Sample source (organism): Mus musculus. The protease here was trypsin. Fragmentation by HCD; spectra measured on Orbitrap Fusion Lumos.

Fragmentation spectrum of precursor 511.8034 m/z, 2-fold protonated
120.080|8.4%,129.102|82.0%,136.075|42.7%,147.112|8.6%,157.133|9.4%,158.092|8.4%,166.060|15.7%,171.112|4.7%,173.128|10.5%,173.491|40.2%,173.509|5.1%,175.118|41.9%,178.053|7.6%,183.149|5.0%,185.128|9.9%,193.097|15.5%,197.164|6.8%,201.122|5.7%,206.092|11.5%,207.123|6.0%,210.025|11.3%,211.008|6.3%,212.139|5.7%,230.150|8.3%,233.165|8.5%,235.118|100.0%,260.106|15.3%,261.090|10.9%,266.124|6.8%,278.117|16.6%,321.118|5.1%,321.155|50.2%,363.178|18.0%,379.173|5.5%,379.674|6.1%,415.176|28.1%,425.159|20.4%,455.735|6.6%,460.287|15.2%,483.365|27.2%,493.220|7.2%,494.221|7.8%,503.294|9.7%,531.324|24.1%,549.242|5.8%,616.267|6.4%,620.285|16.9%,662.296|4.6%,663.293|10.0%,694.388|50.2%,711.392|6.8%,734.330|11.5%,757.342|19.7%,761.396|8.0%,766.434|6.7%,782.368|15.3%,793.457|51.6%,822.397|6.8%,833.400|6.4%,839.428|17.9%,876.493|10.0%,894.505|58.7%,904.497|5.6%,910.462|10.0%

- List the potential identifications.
  KTVYAVVSR
Posterior probability: 99%
Alternative assignments: n/a

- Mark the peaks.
  136.075 Imm-Y
158.092 y1-NH3
175.118 y1
212.139 b2-H2O
230.150 b2
460.287 y4
503.294 precursor-NH3++
531.324 y5
694.388 y6
793.457 y7
876.493 y8-H2O
894.505 y8